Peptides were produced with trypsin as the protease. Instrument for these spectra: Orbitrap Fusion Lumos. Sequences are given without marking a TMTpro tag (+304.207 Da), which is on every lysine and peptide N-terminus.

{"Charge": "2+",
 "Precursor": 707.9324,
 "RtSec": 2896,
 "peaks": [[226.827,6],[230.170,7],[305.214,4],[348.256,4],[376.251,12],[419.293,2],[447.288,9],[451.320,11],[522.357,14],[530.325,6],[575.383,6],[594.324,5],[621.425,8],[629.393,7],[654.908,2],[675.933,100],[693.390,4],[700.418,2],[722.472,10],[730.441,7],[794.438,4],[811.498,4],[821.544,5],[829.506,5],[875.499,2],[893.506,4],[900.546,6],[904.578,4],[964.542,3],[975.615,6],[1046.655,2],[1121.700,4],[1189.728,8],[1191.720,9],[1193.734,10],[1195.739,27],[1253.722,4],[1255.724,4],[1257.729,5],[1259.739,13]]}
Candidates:
1. AAM[Oxidation]VTVAK (0.99)
Mods: oxidation on M3
Precursor mass error: -0.6 ppm
Explained intensity: 68%
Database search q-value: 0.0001
Residues whose order the peaks leave open: none
Fragment ions:
451.320 y1
522.357 y2
621.425 y3
722.472 y4
821.544 y5
376.251 b1
447.288 b2
594.324 b3
693.390 b4
794.438 b5
893.506 b6
964.542 b7
904.578 y6-CH4SO
975.615 y7-CH4SO
530.325 b3-CH4SO
629.393 b4-CH4SO
730.441 b5-CH4SO
829.506 b6-CH4SO
875.499 b6-H2O
900.546 b7-CH4SO
348.256 a1
419.293 a2
675.933 prec-CH4SO 2+
305.214 intact tag